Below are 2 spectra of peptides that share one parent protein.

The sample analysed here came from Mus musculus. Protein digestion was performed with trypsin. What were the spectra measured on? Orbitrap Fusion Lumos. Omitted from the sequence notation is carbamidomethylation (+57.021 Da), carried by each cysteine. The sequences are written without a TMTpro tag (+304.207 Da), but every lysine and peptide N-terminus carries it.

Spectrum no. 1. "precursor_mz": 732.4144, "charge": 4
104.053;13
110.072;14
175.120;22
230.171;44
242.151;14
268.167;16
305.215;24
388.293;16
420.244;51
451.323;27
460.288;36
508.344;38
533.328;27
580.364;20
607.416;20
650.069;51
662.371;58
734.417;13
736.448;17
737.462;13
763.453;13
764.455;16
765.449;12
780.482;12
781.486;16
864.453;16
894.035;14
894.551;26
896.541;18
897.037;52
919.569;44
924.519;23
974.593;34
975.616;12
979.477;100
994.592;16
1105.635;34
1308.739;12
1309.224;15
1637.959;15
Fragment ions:
979.477 b6
662.371 b3
650.069 y13 3+
420.244 b1
919.569 y6
460.288 y6 2+
1105.635 y8
974.593 y13 2+
533.328 b2
305.215 intact tag
175.120 y1
864.453 b5
104.053 Imm-M
Sequence: DIEAMDPSILKGEPASGKR
P(correct): 0.90

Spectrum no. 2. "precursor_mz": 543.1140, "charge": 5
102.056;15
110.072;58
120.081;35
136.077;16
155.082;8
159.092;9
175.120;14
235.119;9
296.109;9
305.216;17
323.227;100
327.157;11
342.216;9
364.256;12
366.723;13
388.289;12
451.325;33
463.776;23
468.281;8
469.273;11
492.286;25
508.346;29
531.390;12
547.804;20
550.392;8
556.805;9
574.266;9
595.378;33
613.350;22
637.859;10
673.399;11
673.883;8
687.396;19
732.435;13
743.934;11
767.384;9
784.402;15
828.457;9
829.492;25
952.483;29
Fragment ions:
110.072 Imm-H
451.325 y1
595.378 y3
508.346 y2
829.492 y5
492.286 y7 2+
463.776 y6 2+
613.350 y9 2+
547.804 y8-H2O 2+
687.396 b10 2+
305.216 intact tag
102.056 Imm-E
732.435 y4
366.723 y4 2+
743.934 b11 2+
637.859 b9 2+
556.805 y8 2+
235.119 int. PH
155.082 int. GP
Sequence: NSDRTPLVSVLLEGPPHSGK
P(correct): 0.99

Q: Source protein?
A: Vesicle-fusing ATPase (Nsf, P46460).

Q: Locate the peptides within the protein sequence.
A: DIEAMDPSILKGEPASGKR (151-169), NSDRTPLVSVLLEGPPHSGK (530-549).

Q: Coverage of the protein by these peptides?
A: The covered part amounts to 39 of 744 residues (5%).